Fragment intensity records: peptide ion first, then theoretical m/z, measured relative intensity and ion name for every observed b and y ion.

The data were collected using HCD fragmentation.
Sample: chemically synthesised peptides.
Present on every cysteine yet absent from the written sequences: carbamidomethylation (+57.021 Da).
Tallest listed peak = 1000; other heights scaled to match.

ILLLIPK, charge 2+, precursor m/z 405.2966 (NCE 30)
```
Masse 147.113 Int. 47 = y1
Masse 227.175 Int. 409 = b2
Masse 244.166 Int. 1000 = y2
Masse 340.259 Int. 203 = b3
Masse 357.250 Int. 108 = y3
Masse 453.344 Int. 26 = b4
Masse 470.334 Int. 78 = y4
Masse 583.418 Int. 303 = y5
Masse 696.502 Int. 154 = y6
```

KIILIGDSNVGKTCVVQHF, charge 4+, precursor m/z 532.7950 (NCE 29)
```
Masse 166.086 Int. 1000 = y1
Masse 303.145 Int. 178 = y2
Masse 355.270 Int. 118 = b3
Masse 392.206 Int. 81 = y10^3+
Masse 431.204 Int. 73 = y3
Masse 459.231 Int. 55 = y12^3+
Masse 468.354 Int. 528 = b4
Masse 509.761 Int. 54 = y8^2+
Masse 530.272 Int. 199 = y4
Masse 538.271 Int. 972 = y9^2+
Masse 581.438 Int. 213 = b5
Masse 587.805 Int. 462 = y10^2+
Masse 644.827 Int. 234 = y11^2+
Masse 688.343 Int. 181 = y12^2+
Masse 753.487 Int. 130 = b7
Masse 774.367 Int. 136 = y14^2+
Masse 890.419 Int. 159 = y7
Masse 954.562 Int. 102 = b9
```

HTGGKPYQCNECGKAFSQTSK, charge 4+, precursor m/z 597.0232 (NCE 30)
```
Masse 147.113 Int. 264 = y1
Masse 234.145 Int. 258 = y2
Masse 239.114 Int. 470 = b2
Masse 335.193 Int. 131 = y3
Masse 371.188 Int. 102 = b7^2+
Masse 448.745 Int. 94 = y8^2+
Masse 463.251 Int. 115 = y4
Masse 481.252 Int. 148 = b5
Masse 515.232 Int. 82 = b9^2+
Masse 550.283 Int. 276 = y5
Masse 557.271 Int. 266 = y10^2+
Masse 563.580 Int. 140 = b15^3+
Masse 572.254 Int. 151 = b10^2+
Masse 635.614 Int. 327 = y16^3+
Masse 636.775 Int. 229 = b11^2+
Masse 678.312 Int. 93 = y17^3+
Masse 678.814 Int. 88 = y12^2+
Masse 697.352 Int. 542 = y6
Masse 716.326 Int. 727 = y19^3+
Masse 716.790 Int. 71 = b12^2+
Masse 717.983 Int. 79 = b19^3+
Masse 750.009 Int. 1000 = y20^3+
Masse 758.830 Int. 304 = y13^2+
Masse 768.389 Int. 770 = y7
Masse 822.859 Int. 161 = y14^2+
Masse 904.391 Int. 108 = y15^2+
Masse 952.917 Int. 483 = y16^2+
```